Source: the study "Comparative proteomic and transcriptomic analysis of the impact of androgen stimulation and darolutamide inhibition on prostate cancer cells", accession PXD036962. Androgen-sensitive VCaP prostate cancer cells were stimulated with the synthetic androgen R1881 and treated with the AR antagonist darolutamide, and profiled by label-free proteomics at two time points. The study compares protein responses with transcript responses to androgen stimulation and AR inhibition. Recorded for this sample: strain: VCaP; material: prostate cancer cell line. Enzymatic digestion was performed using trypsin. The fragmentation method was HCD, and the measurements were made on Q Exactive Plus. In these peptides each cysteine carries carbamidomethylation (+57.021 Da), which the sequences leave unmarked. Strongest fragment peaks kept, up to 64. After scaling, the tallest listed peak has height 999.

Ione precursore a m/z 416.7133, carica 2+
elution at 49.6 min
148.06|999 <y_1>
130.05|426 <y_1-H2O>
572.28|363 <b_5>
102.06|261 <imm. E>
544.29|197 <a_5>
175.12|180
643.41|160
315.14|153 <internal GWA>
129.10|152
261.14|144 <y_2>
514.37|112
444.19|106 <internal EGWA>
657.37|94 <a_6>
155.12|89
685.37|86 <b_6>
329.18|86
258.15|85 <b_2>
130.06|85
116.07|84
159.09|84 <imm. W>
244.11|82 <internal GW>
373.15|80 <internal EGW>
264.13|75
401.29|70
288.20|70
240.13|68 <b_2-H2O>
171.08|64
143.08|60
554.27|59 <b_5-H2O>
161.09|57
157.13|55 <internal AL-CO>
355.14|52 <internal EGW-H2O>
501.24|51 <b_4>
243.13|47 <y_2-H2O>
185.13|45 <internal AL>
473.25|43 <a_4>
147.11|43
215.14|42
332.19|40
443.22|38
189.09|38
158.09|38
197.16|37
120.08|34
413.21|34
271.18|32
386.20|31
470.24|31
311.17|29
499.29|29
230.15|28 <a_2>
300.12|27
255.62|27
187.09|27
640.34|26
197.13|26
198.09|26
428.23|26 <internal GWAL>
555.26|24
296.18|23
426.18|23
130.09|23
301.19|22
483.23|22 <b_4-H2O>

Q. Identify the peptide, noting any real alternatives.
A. KEGWALE (confidence 95%)

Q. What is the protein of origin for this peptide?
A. Haloacid dehalogenase-like hydrolase domain-containing 5 (HDHD5, Q9BXW7), residues 417 to 423.

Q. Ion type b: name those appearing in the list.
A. b2, b4, b5 and b6.